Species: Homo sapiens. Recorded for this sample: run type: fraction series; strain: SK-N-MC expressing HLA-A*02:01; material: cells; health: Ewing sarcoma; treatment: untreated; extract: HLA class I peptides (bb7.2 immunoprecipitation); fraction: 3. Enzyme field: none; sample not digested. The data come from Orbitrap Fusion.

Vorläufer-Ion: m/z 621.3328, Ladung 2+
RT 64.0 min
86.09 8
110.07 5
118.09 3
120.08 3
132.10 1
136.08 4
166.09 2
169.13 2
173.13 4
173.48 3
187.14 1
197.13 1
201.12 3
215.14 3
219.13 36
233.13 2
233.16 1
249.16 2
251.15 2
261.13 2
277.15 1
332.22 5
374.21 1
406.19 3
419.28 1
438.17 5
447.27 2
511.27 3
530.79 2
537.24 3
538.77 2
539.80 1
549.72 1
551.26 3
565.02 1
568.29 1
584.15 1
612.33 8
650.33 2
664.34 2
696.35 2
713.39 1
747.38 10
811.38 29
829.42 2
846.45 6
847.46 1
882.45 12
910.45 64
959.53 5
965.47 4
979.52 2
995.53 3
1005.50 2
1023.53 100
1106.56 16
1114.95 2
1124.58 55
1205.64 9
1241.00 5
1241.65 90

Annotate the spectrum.
imm(H) 110.07, y1 118.09, IT-CO internal 187.14, b2-CH4SO 197.13, y2-H2O 201.12, IT internal 215.14, y2 219.13, a2 233.13, LH internal 251.15, b2 261.13, y3 332.22, b3 374.21, b7^2+ 406.19, HGQD internal 438.17, b4-CH4SO 447.27, b4 511.27, b5 568.29, prec-H2O^2+ 612.33, b6 696.35, y7-H2O 713.39, b7-CH4SO 747.38, b7 811.38, b8-CH4SO 846.45, a8 882.45, b8 910.45, b9-CH4SO 959.53, a9 995.53, b9 1023.53, b10-H2O 1106.56, b10 1124.58, prec 1241.65

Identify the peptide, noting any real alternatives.
M[+15.9949]LLHGQDVITV [0.99]